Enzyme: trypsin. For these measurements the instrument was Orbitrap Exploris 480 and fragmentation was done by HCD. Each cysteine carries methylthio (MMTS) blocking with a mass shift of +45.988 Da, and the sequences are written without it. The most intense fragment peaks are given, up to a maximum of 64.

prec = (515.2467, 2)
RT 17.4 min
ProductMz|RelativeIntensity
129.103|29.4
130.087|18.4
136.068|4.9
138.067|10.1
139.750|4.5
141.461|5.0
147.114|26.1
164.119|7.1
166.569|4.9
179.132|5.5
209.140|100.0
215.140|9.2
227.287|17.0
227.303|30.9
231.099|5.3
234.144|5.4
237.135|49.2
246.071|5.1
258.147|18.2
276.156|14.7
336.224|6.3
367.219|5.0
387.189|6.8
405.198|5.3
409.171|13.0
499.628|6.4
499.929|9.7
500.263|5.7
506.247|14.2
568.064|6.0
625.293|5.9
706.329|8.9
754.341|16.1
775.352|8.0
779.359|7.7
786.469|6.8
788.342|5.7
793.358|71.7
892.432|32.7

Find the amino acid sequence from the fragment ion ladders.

The precursor ion at m/z 515.2467 carries charge 2+, so its neutral mass is 1028.479 Da.

y series | from C-terminus | start H2O + H+ (19.018):
y1 147.114: +128.096 = K
y2 276.156: +129.042 = E
y3 405.198: +129.042 = E
y4 506.247: +101.049 = T
y6 706.329: +200.082 = possibly A + E (order not shown)
y7 793.358: +87.029 = S
y8 892.432: +99.074 = V
End of the y ladder to MH+: 137.05 = H

The b series goes from the N-terminus, and its starting value is a proton (1.007):
b2 237.135: +236.128 = possibly H + V (order not shown)
b? 625.293: +388.158 = a gap, left open
b? 754.341: +129.048 = E
Interval from the last b ion to the full peptide (MH+ less H2O): 257.13 = possibly A + W, or E + K, or R + T (order not shown)

So far the sequence reads HVS<gap 200.082>TEEK, with masses in place of the unread parts.

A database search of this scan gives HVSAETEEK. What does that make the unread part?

AE accounts for the 200.082 gap (calc. 200.080).
Its calculated mass is 1028.477 Da, and the precursor gives 1028.479.

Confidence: near certain
Ion assignments:
129.103 → y1-H2O
130.087 → y1-NH3
147.114 → y1
209.140 → a2
231.099 → ET internal
237.135 → b2
258.147 → y2-H2O
276.156 → y2
387.189 → y3-H2O
405.198 → y3
506.247 → y4
625.293 → b6
706.329 → y6
754.341 → b7
775.352 → y7-H2O
793.358 → y7
892.432 → y8